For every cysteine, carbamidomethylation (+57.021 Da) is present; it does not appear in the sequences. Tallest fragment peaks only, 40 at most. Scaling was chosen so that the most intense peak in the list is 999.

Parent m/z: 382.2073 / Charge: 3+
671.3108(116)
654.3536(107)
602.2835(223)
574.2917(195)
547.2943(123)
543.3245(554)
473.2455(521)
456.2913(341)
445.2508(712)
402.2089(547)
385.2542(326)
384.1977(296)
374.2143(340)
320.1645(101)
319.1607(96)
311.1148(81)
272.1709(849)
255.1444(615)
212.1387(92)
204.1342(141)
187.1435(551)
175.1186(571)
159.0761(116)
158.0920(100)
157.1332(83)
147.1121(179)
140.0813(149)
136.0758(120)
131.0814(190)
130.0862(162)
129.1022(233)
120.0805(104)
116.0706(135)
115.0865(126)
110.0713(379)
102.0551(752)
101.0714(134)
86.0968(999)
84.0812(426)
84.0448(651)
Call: R(me)GSSAESALPR [likely]
Interpreted peaks:
671.3108(116) [b7-H2O]
654.3536(107) [y6-H2O]
602.2835(223) [b6]
574.2917(195) [a6]
547.2943(123) [none]
543.3245(554) [y5]
473.2455(521) [b5]
456.2913(341) [y4]
445.2508(712) [a5]
402.2089(547) [b4]
385.2542(326) [y3]
384.1977(296) [b4-H2O]
374.2143(340) [a4]
320.1645(101) [none]
319.1607(96) [none]
311.1148(81) [none]
272.1709(849) [y2]
255.1444(615) [y2-NH3]
212.1387(92) [none]
204.1342(141) [none]
187.1435(551) [none]
175.1186(571) [y1]
159.0761(116) [internal SA]
158.0920(100) [b3++]
157.1332(83) [none]
147.1121(179) [none]
140.0813(149) [none]
136.0758(120) [none]
131.0814(190) [internal SA-CO]
130.0862(162) [none]
129.1022(233) [none]
120.0805(104) [none]
116.0706(135) [none]
115.0865(126) [none]
110.0713(379) [none]
102.0551(752) [Imm-E]
101.0714(134) [none]
86.0968(999) [Imm-L/I]
84.0812(426) [none]
84.0448(651) [Imm-E-H2O]

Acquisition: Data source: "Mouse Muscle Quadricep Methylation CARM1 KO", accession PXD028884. Species of origin: Mus musculus. The study asks how loss of the arginine methyltransferase CARM1 in skeletal muscle changes the protein arginine methylome. Quadriceps muscle from mice with a muscle-specific CARM1 knockout and from controls was digested, and methyl peptides were enriched by high pH strong cation exchange and by immunoaffinity purification for monomethyl, asymmetric dimethyl and symmetric dimethyl arginine. Sample details: material: quadriceps muscle; genotype: CARM1 muscle knockout; extract: monomethyl arginine immunoaffinity enrichment. Proteins were subjected to digestion with trypsin. Which instrument and fragmentation? Q Exactive HF and HCD.